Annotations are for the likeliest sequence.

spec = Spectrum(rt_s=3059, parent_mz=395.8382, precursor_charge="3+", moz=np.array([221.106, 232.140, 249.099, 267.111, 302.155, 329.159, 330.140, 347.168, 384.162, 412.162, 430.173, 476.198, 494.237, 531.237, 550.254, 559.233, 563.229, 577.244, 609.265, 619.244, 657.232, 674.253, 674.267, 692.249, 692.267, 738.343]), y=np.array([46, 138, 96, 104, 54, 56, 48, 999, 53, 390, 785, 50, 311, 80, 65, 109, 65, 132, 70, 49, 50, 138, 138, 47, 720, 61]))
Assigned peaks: 232.140 is y2 +GR; 347.168 is y3 +N(+0.98); 494.237 is y4 +F; 609.265 is y5 +D; 267.111 is b2 +EH; 430.173 is b3 +Y; 577.244 is b4 +F; 692.267 is b5 +D; 329.159 is y3-18; 330.140 is y3-17; 249.099 is b2-18; 412.162 is b3-18; 559.233 is b4-18; 674.253 is b5-18; 563.229 is int. HYFD
Candidate: EHYFDFN(+0.98)GR, 99%
Modified residues: deamidation on N7
Theoretical neutral mass: 1184.4887 Da
Mass error: +3.4 ppm
Cleavages seen: 6 of 8
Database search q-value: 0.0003
Order not fixed by the main ion series: E1-H2, G8-R9

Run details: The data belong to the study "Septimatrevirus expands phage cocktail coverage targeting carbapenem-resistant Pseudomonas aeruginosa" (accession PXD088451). The digest was prepared with trypsin. Mass spectrometer used: timsTOF HT.